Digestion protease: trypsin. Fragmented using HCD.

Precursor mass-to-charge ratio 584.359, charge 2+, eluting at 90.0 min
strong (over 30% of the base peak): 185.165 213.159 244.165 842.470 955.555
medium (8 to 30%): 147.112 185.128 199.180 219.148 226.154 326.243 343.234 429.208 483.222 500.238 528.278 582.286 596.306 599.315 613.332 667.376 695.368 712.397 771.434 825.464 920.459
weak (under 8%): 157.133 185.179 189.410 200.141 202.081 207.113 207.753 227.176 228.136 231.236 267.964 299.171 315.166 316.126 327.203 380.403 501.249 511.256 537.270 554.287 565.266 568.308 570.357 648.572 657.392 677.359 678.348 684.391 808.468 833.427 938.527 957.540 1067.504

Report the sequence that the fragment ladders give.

Given a precursor m/z of 584.359 and a charge of 2+, the neutral mass equals 1166.703 Da.

y series, C-terminal end first, starting from the mass of water plus a proton (19.018):
y1 147.112: +128.094 = K
y2 244.165: +97.053 = P
y3 343.234: +99.069 = V
y5 570.357: +227.123 = tentatively A + R, or L/I + N, or Q + V, order unknown
y6 657.392: +87.035 = S
y7 771.434: +114.042 = N
y8 842.470: +71.036 = A
y9 955.555: +113.085 = L/I
Spacing between the final y ion and MH+: 212.16 = tentatively L/I + V, order unknown

Start at 1.007 (a proton) and follow the b series from the N-terminus:
b2 213.159: +212.152 = tentatively L/I + V, order unknown
b3 326.243: +113.084 = L/I
b? 712.397: +386.154 = an open gap

b 712.397 plus y 570.357 differs from the neutral mass plus two protons by 114.04 = N
b 712.397 plus y 343.234 differs from the neutral mass plus two protons by 113.09 = L/I

Sequence with mass gaps: (212.152 Da)LANSNLVPK. L stands for leucine or isoleucine, which have the same mass.

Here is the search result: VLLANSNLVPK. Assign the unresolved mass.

VL accounts for the 212.152 gap (calc. 212.152).
Total: 1166.702 Da calculated, 1166.703 Da from the precursor.

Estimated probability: 99%
Annotated peaks: 147.112 = y1, 157.133 = int(LA-CO), 185.128 = int(LA), 185.165 = a2, 199.180 = int(LL-CO), 200.141 = int(NL-CO), 202.081 = int(NS), 213.159 = b2, 226.154 = y2-H2O, 227.176 = int(LL), 228.136 = int(NL), 244.165 = y2, 299.171 = int(LAN), 315.166 = int(SNL), 316.126 = int(NSN), 326.243 = b3, 327.203 = int(NLV), 343.234 = y3, 429.208 = int(NSNL), 570.357 = y5, 657.392 = y6, 695.368 = b7-NH3, 712.397 = b7, 771.434 = y7, 842.470 = y8, 938.527 = y9-NH3, 955.555 = y9